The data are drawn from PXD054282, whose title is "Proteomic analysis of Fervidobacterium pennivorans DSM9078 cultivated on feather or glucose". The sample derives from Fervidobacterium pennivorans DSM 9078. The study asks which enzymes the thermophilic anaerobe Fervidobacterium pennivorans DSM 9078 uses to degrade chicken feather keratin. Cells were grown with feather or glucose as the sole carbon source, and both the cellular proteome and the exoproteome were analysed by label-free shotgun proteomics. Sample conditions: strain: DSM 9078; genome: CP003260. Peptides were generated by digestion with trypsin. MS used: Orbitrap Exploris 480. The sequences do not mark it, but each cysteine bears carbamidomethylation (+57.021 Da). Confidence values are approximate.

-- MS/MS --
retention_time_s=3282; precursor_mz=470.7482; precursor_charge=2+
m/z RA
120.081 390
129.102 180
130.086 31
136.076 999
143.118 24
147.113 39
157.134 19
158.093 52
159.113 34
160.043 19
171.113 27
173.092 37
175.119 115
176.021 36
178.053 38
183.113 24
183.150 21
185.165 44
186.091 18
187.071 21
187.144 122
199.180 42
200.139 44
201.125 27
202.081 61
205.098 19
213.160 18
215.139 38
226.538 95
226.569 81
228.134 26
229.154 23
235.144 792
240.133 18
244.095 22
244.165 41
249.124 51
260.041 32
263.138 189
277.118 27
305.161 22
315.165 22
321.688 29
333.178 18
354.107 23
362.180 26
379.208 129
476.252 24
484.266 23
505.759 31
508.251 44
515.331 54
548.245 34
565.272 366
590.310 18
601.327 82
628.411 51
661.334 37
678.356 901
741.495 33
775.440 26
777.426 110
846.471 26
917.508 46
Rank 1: YVLGEGFR
P(correct): 99%
Also possible: none
Mods: none
Molecular formula: C44H65N11O12
Theoretical neutral mass: 939.4814 Da
Precursor error: +0.5 ppm
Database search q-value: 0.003
From protein: DUF2179 domain-containing protein (Ferpe_0217, H9UA25)
Location: 281-288
Residues the ladder does not order: G6-F7
What each peak is: 175.119 = y1; 379.208 = y3; 508.251 = y4; 565.272 = y5; 678.356 = y6; 777.426 = y7; 263.138 = b2; 158.093 = y1-NH3; 305.161 = y2-NH3; 362.180 = y3-NH3; 548.245 = y5-NH3; 661.334 = y6-NH3; 235.144 = a2; 143.118 = LG-CO internal; 171.113 = LG internal; 185.165 = VL-CO internal; 187.071 = GE internal; 205.098 = GF internal; 213.160 = VL internal; 244.095 = GEG internal; 120.081 = immonium F; 136.076 = immonium Y